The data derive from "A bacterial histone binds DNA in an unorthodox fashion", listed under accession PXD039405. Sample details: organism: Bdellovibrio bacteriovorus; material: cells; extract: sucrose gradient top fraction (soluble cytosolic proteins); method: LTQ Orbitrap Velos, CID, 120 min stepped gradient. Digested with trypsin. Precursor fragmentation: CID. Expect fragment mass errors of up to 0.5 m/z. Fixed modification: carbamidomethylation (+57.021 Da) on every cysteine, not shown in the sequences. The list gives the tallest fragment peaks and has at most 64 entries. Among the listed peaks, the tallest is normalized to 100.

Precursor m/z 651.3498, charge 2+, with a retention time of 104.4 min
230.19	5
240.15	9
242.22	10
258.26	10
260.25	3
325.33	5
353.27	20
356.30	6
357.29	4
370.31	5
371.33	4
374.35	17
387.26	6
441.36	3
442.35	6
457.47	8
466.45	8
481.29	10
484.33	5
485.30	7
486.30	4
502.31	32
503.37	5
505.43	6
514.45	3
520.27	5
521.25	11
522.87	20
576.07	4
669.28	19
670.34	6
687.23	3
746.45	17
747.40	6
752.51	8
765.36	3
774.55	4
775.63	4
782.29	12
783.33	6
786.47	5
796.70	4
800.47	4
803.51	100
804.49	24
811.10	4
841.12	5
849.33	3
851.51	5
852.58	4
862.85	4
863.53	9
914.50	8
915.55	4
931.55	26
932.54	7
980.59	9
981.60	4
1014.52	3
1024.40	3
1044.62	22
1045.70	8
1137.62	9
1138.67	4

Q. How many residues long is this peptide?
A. 11 amino acid residues.

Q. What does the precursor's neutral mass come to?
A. It is 1300.685 Da, since (m/z − 1.00728) × 2 gives that value.

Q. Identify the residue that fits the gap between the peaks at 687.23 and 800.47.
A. The difference is 113.24, which corresponds to leucine or isoleucine (L/I), residue mass 113.08.

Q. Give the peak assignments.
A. y2 at 260.25, y3 at 374.35, y4 at 502.31, y6 at 746.45, y7 at 803.51, y8 at 931.55, y9 at 1044.62, y9²⁺ at 522.87, b2 at 258.26, b6 at 687.23, b7 at 800.47, y2-H2O at 242.22, y3-H2O at 356.30, y4-H2O at 484.33, y4-NH3 at 485.30, y7-NH3 at 786.47, y8-NH3 at 914.50, b2-H2O at 240.15, b3-H2O at 353.27, b4-H2O at 481.29, b6-H2O at 669.28, b10-H2O at 1137.62, a2 at 230.19, a9 at 1014.52, y4 M+1 at 503.37, y6 M+1 at 747.40, y7 M+1 at 804.49, y8-NH3 M+1 at 915.55, y8 M+1 at 932.54, y9 M+1 at 1045.70

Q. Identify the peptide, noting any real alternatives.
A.
#1 EQLQGMLQNLK - 0.99

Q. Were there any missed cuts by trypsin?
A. No.

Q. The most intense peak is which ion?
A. You are looking at y7 at m/z 803.51, which corresponds to the last 7 residues (GMLQNLK), charge 1+.